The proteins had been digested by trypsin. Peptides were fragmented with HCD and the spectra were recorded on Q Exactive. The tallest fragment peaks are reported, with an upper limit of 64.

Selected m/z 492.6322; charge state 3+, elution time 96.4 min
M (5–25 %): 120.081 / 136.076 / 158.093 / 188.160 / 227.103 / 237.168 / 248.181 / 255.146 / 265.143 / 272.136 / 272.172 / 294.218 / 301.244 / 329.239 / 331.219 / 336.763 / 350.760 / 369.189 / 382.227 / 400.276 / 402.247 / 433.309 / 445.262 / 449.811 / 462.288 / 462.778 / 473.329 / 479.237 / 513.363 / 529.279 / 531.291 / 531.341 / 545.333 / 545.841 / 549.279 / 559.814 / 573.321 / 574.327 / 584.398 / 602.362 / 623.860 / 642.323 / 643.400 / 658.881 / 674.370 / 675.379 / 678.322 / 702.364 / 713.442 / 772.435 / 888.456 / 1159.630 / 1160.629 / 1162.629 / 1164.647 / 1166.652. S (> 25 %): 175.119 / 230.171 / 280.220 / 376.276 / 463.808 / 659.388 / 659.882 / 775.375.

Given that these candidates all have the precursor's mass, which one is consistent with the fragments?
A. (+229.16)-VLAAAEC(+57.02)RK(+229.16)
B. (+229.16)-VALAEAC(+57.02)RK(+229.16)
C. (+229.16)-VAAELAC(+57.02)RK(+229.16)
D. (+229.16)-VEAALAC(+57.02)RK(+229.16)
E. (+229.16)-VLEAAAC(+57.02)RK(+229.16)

Answer: B

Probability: 0.85
Fragment assignments: y1 376.276, y4²⁺ 382.227, y8²⁺ 574.327, b1 329.239, b2 400.276, b3 513.363, b4 584.398, b5 713.442, y3-NH3 675.379, a1 301.244, intact tag 230.171